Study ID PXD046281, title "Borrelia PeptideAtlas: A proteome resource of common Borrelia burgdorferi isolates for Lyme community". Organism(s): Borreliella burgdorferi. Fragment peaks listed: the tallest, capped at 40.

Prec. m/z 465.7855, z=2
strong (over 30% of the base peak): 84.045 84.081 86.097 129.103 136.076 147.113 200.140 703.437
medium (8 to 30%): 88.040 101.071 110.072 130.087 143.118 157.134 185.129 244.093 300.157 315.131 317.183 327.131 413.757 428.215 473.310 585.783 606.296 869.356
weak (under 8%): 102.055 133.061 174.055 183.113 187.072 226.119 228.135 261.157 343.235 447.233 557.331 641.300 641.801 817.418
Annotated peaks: no ion series assigned
Possible identities: unidentified
Observed mass: 929.556 Da